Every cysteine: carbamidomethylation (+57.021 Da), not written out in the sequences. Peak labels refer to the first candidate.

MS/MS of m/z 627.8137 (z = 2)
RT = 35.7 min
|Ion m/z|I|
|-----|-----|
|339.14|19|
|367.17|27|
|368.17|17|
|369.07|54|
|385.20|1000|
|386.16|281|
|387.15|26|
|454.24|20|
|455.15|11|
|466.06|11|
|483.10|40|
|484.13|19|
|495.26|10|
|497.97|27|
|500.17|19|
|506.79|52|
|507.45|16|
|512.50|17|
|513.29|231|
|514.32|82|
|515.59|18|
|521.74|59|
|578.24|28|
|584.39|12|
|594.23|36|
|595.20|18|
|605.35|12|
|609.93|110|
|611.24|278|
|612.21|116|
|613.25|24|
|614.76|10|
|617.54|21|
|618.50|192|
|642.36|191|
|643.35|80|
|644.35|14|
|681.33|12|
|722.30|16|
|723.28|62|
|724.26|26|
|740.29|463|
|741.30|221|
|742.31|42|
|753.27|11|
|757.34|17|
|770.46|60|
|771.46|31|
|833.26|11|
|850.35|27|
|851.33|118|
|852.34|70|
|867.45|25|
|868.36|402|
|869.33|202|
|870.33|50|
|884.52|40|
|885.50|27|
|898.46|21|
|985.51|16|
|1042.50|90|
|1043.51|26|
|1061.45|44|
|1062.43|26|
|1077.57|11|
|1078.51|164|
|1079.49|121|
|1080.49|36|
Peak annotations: y4 454.24, y10 1042.50, y10^2 521.74, y11^2 578.24, y10 13C 1043.51
Call: VIGSGCNLDSAR[+6.0201], probability 0.75
Measured neutral mass: 1253.613 Da

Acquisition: The sample was obtained from Homo sapiens. Sample conditions: strain: SiHa; material: cell lysate streptavidin pull-down eluate; time: 24 h after transfection; extract: streptavidin affinity purification; silac mix: SBP-IFITM1 pull-down vs SBP-empty vector pull-down. Cleavage enzyme: trypsin. The measurements used LTQ Orbitrap Elite as the mass spectrometer and CID for fragmentation. MS2 resolution: low (0.5 m/z tolerance).